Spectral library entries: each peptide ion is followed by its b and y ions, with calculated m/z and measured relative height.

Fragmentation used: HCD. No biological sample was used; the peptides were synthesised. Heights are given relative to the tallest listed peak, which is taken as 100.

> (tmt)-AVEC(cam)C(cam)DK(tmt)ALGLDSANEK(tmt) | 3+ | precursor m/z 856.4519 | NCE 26
301.207 56 b1;
376.276 63 y1;
400.276 34 b2;
505.318 23 y2;
529.318 37 b3;
619.361 30 y3;
661.336 49 b7++;
689.349 10 b4;
690.398 21 y4;
696.854 55 b8++;
753.396 52 b9++;
777.430 95 y5;
781.907 45 b10++;
802.475 87 y11++;
838.449 23 b11++;
849.380 6 b5;
859.988 10 y12++;
892.457 42 y6;
895.963 100 b12++;
939.479 13 b13++;
940.003 13 y13++;
964.407 95 b6;
974.997 14 b14++;
1005.541 13 y7;
1020.019 20 y14++;
1032.019 12 b15++;
1062.563 69 y8;
1084.540 20 y15++;
1096.540 17 b16++;
1134.074 23 y16++;
1175.647 34 y9;
1246.684 21 y10;
1321.664 9 b7;
1392.702 10 b8;
1505.786 4 b9;
1790.918 5 b12

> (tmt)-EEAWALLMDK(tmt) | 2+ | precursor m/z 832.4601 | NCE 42
359.213 51 b1;
376.276 100 y1;
488.255 89 b2;
491.303 22 y2;
559.292 86 b3;
622.343 28 y3;
735.427 21 y4;
745.372 58 b4;
816.409 71 b5;
848.511 14 y5;
919.548 12 y6;
929.493 34 b6;
1042.577 11 b7;
1105.628 5 y7;
1173.618 1 b8;
1176.665 3 y8;
1288.645 4 b9;
1305.707 2 y9

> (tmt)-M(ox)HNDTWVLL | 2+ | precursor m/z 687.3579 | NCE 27
245.186 11 y2;
344.254 2 y3;
372.171 3 b4++;
422.695 22 b5++;
514.265 2 b2;
515.734 86 b6++;
565.269 100 b7++;
621.811 23 b8++;
743.334 3 b4;
844.382 8 b5;
1030.461 7 b6;
1129.530 8 b7

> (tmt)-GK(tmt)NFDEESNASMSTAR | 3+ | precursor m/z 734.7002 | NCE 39
175.119 36 y1;
246.156 6 y2;
287.192 4 b1;
322.728 4 b2++;
347.204 4 y3;
379.750 10 b3++;
434.236 9 y4;
453.284 10 b4++;
510.798 100 b5++;
565.276 7 y5;
575.319 23 b6++;
639.840 24 b7++;
652.308 13 y6;
683.356 17 b8++;
723.345 15 y7;
740.378 32 b9++;
758.492 1 b3;
775.896 18 b10++;
819.412 16 b11++;
837.388 7 y8;
884.932 2 b12++;
924.420 15 y9;
928.448 3 b13++;
958.455 2 y15++;
1014.491 11 b15++;
1020.588 2 b5;
1053.463 7 y10;
1182.505 16 y11;
1297.532 4 y12;
1444.601 1 y13

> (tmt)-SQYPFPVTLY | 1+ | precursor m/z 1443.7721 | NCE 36
295.165 2 y2;
317.202 33 b1;
396.213 1 y3;
445.261 100 b2;
592.334 5 y5;
608.324 79 b3;
705.377 15 b4;
852.445 24 b5;
949.498 2 b6;
1048.567 3 b7;
1149.614 1 b8

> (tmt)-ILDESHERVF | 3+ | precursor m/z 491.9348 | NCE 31
166.086 33 y1;
265.155 4 y2;
343.254 21 b1;
344.182 32 y5++;
387.698 24 y6++;
421.256 14 y3;
452.220 6 y7++;
456.338 16 b2;
462.753 5 b6++;
509.733 5 y8++;
527.274 4 b7++;
550.298 63 y4;
571.365 100 b3;
605.325 11 b8++;
687.357 39 y5;
700.408 49 b4;
774.389 14 y6;
787.440 34 b5;
1018.459 4 y8;
1131.543 3 y9

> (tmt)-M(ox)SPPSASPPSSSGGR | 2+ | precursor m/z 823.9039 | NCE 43
175.119 31 y1;
232.140 3 y2;
289.162 13 y3;
324.159 4 y7++;
372.685 11 y8++;
376.194 19 y4;
377.206 53 b1;
463.226 21 y5;
464.238 28 b2;
543.762 6 y12++;
550.258 7 y6;
592.289 41 y13++;
647.311 17 y7;
744.363 100 y8;
745.375 29 b5;
816.412 13 b6;
831.396 32 y9;
902.433 23 y10;
903.444 16 b7;
989.465 18 y11;
1086.517 48 y12;
1183.570 84 y13;
1184.582 38 b10;
1270.602 28 y14;
1271.614 13 b11

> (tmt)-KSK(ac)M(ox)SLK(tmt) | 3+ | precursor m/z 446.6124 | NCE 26
308.205 13 b3++;
362.217 16 y4++;
376.276 100 y1;
381.723 23 b4++;
445.297 22 b2;
481.781 4 b6++;
489.360 33 y2;
576.392 80 y3;
615.403 34 b3;
723.427 17 y4;
762.438 3 b4